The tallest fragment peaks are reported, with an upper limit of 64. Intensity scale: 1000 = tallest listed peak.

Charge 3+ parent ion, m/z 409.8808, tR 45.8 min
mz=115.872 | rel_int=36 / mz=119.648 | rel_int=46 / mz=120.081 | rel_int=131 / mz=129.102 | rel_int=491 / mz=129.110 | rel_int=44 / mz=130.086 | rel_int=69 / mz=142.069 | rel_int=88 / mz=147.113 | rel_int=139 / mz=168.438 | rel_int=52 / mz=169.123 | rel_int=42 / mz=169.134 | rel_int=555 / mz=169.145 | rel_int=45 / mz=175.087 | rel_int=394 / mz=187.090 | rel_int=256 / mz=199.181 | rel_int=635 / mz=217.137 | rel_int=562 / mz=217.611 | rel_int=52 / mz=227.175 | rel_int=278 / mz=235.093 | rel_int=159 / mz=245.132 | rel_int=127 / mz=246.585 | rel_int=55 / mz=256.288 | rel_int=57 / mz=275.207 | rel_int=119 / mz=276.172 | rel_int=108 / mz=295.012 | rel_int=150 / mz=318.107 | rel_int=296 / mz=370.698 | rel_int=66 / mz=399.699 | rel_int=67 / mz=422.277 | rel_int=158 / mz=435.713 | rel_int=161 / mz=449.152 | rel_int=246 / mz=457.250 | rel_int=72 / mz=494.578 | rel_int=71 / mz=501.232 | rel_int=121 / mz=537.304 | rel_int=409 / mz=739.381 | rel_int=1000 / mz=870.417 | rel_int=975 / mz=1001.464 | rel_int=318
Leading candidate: ILMM[Oxidation]WDFKK
Probability correct: 0.70
Close rivals: ILMMW[Oxidation]DFKK [0.30]
Localization is not certain.
Observed mass: 1226.621 Da
Explained peaks (top candidate):
mz,ion
870.417,y6
199.181,a2
217.137,internal LM-CO
129.102,y1-H2O
537.304,y4
1001.464,y7
227.175,b2
449.152,internal M[Oxidation]WD
435.713,y6++
422.277,y3
147.113,y1
120.081,imm(F)
245.132,internal LM
501.232,y7++
275.207,y2
276.172,internal FK
130.086,y1-NH3

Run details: Organism(s): Homo sapiens. Digestion: trypsin. Fragmented using HCD.